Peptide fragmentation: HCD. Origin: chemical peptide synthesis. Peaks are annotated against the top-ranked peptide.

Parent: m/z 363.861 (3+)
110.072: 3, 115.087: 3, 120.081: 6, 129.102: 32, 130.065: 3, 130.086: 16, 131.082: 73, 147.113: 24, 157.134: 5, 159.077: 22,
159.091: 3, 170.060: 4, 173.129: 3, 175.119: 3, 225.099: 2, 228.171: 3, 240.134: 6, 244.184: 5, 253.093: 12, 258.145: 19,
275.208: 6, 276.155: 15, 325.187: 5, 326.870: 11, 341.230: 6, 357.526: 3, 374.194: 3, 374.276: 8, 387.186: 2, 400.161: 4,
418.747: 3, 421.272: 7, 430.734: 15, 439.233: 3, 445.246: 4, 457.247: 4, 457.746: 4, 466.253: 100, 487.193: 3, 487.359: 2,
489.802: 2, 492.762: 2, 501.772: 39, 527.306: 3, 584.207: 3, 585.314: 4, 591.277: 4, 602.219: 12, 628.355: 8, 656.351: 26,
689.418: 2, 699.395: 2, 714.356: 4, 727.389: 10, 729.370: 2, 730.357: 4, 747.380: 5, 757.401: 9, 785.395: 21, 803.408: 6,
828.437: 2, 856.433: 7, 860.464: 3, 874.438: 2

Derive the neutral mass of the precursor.
It is 1088.561 Da, since (m/z − 1.00728) × 3 gives that value.

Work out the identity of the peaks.
147.11 = y1; 276.16 = y2; 591.28 = y4; 747.38 = y5; 374.19 = y5^2; 860.46 = y6; 430.73 = y6^2; 466.25 = y7^2; 501.77 = y8^2; 159.08 = b2; 129.10 = y1-18; 130.09 = y1-17; 258.15 = y2-18; 387.19 = y3-18; 729.37 = y5-18; 730.36 = y5-17; 457.25 = y7-18^2; 325.19 = b4-18; 131.08 = a2; 341.23 = int(ALR); 527.31 = int(ALRW); 585.31 = int(LRWE); 159.09 = W immonium; 457.75 = y7-18^2 isotope

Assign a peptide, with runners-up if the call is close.
SAALRWEEK [near certain]

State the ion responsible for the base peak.
You are looking at y7^2 at m/z 466.253, which corresponds to the last 7 residues (ALRWEEK), charge 2+.

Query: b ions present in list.
b2.

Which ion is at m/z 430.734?
Assignment for m/z 430.734: y6^2, i.e. the last 6 residues (LRWEEK), charge 2+.

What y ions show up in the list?
y1, y2, y4, y5, y6, y7 and y8.